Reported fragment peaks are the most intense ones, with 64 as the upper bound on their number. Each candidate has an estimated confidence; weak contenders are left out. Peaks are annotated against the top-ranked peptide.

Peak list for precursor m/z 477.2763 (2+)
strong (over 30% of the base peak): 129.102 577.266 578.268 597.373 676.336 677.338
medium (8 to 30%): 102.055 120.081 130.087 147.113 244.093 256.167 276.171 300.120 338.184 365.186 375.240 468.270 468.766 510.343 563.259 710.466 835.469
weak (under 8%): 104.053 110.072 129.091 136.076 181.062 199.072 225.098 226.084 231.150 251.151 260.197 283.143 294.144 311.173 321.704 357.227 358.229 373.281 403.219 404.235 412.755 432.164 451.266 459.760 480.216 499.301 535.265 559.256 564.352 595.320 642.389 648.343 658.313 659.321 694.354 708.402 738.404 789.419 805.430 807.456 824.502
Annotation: y1 (147.113), y2 (260.197), y3 (373.281), y4 (510.343), y5 (597.373), y7 (824.502), y7^2 (412.755), b2 (244.093), b6 (694.354), y1-18 (129.102), y1-17 (130.087), b2-18 (226.084), b5-18 (563.259), a1 (102.055), parent-18^2 (468.270), parent-17^2 (468.766), internal-ISH (338.184), internal-ISHL (451.266), imm(H) (110.072)
First choice: ENISHLLK
Confidence: 0.99
Close rivals: none in contention
PTMs: none
Formula: C42H72N12O13
Precursor error: +4.1 ppm
Intensity explained: 40%
Bonds covered: 7 of 7
Protein: UDP-glucose 4-epimerase (Celly_2640, F0R9W2)
Taxon: Cellulophaga lytica
Neutral mass: 952.538 Da
Apparently also in the isolation window: FKVPDSMK [z=2] - b2 (276.171), y3 (365.186), b3 (375.240), y4 (480.216), y5 (577.266), y6 (676.336)

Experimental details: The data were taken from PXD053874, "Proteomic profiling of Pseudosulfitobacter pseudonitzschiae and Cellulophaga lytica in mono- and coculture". Species listed for the study: Cellulophaga lytica and Pseudosulfitobacter pseudonitzschiae. Sample conditions: material: cells from agar colonies; medium: RMAR agar (1.2% agar). enzyme=trypsin. Acquired on Orbitrap Exploris 480 with HCD.